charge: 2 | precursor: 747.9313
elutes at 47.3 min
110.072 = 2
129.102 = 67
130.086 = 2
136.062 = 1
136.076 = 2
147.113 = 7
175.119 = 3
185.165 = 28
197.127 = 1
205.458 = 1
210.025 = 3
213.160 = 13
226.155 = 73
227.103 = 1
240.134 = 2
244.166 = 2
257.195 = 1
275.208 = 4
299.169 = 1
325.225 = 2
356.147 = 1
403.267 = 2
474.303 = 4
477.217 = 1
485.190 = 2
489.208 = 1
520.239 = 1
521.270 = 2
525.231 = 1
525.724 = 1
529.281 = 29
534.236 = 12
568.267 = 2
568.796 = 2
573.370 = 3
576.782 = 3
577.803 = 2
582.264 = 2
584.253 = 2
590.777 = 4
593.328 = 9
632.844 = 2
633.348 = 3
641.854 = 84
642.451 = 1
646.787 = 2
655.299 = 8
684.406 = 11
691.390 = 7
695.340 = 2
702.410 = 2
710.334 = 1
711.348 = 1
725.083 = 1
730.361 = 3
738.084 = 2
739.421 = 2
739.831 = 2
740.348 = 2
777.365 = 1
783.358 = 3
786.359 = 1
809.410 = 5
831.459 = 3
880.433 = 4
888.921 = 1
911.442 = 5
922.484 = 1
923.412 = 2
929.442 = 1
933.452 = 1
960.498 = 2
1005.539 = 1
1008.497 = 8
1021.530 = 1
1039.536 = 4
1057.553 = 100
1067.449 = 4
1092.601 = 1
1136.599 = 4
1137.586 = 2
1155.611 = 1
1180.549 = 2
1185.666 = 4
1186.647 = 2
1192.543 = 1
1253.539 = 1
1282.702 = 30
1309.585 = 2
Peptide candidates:
* IVPKPEEEVAQKK	99%
Theoretical neutral mass: 1493.8453 Da | Precursor mass error: +1.8 ppm | Share of listed intensity explained: 79% | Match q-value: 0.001 | Precursor neutral mass: 1493.848 Da | Peptide ends: one end was not made by the enzyme
Marked peaks:
129.10: y1-H2O
130.09: y1-NH3
147.11: y1
185.17: a2
197.13: int VP
213.16: b2
226.16: int PK
227.10: int PE
257.20: y2-H2O
275.21: y2
299.17: int VAQ
325.23: int VPK
356.15: int PEE
403.27: y3
474.30: y4
485.19: int PEEE
529.28: y9++
573.37: y5
584.25: int PEEEV
593.33: y10++
632.84: y11-H2O++
633.35: y11-H2O++ isotope
641.85: y11++
684.41: y6-H2O
691.39: y12++
702.41: y6
710.33: int PKPEEE
739.42: prec-NH3++
831.46: y7
922.48: b8
960.50: y8
1039.54: y9-H2O
1057.55: y9
1092.60: b10
1282.70: y11

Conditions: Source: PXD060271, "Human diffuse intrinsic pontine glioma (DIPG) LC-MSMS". The origin of the sample is Homo sapiens. Enzymatic digestion was performed using trypsin. The fragmentation method was HCD, and the measurements were made on Q Exactive HF.